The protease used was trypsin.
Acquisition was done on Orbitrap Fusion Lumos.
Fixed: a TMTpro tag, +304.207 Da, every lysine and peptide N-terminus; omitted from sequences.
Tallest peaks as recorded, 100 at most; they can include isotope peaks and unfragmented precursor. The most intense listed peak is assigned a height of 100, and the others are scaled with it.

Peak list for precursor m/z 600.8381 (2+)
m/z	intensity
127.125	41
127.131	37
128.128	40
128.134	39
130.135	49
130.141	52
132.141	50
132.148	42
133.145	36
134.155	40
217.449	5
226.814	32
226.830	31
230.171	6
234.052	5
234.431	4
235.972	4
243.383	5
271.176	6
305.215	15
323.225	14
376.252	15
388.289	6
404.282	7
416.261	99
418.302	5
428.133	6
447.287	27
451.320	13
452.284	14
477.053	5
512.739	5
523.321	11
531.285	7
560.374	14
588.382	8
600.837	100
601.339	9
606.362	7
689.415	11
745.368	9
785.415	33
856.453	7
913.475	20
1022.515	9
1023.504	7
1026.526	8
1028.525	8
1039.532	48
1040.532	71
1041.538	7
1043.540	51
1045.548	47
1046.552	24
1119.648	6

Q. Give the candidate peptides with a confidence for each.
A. FAFN[Deamidated]AGIR
Conf.: confident

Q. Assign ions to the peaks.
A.
p^2+: 600.84
y4: 416.26
reporter: 130.14
reporter: 132.14
reporter: 130.14
reporter: 132.15
reporter: 127.13
reporter: 128.13
reporter: 134.16
reporter: 128.13
reporter: 127.13
reporter: 133.15
b4: 785.42
b6: 913.48
tag ion: 305.22
b1: 452.28
b2: 523.32
p^2+ isotope: 601.34
y5: 531.29
b5: 856.45
y2-17: 271.18

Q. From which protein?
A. Putative Organic solvent tolerance protein (Bd1765, Q6MM77), residues 71 to 78.

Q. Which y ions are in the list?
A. y4 and y5.

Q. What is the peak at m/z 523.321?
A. Peak at m/z 523.321, assigned b2: the first 2 residues (FA), charge 1+.